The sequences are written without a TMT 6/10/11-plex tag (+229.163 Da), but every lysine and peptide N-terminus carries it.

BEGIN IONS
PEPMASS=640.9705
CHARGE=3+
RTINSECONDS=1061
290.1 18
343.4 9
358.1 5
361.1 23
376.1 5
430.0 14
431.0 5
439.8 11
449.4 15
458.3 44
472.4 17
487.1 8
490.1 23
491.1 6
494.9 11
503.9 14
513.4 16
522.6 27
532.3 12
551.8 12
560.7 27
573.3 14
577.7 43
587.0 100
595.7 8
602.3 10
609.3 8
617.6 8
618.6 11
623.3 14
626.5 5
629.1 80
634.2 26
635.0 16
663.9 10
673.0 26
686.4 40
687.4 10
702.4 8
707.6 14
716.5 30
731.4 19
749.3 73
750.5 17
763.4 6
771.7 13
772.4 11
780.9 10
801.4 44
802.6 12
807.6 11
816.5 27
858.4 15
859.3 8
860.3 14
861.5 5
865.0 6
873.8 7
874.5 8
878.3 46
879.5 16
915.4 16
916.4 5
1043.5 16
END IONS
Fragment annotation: 290.1: y2; 361.1: y3; 439.8: y8 2+; 458.3: b7 2+; 472.4: b2; 490.1: y4; 491.1: y4 isotope; 503.9: y9 2+; 513.4: b8-H2O 2+; 532.3: y10 2+; 560.7: y11 2+; 573.3: b3; 577.7: b9-H2O 2+; 587.0: b9 2+; 609.3: y12-H2O 2+; 634.2: y6; 663.9: b11-H2O 2+; 673.0: b11 2+; 686.4: b4; 687.4: b4 isotope; 716.5: b12 2+ or y14-H2O 2+; 749.3: y7; 750.5: y7 isotope; 780.9: b13 2+ or y15-H2O 2+; 801.4: b5; 802.6: b5 isotope; 816.5: b14 2+; 858.4: b6; 859.3: b6 isotope; 865.0: b15-H2O 2+; 873.8: b15 2+; 878.3: y8; 879.5: y8 isotope; 915.4: b7; 916.4: b7 isotope; 1043.5: b8
Best candidate: LETLDGGQEDGSEADR - 99%
Precursor error: -0.8 ppm; From protein: Transient receptor potential cation channel subfamily V member 2 (TRPV2, Q9Y5S1); Protein's organism: Homo sapiens; Residues the ladder does not order: L1-E2

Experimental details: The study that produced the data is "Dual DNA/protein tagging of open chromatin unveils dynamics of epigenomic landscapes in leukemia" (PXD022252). Sample: Homo sapiens. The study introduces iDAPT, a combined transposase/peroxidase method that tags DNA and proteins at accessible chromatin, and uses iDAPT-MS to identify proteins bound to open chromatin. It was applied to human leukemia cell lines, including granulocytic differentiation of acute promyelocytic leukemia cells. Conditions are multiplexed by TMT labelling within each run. The sample: material: nuclear lysate; extract: streptavidin enrichment of biotin-tagged chromatin proteins. Cleavage enzyme: trypsin. Recorded with CID fragmentation (instrument: LTQ Orbitrap). Expect fragment mass errors of up to 0.5 m/z.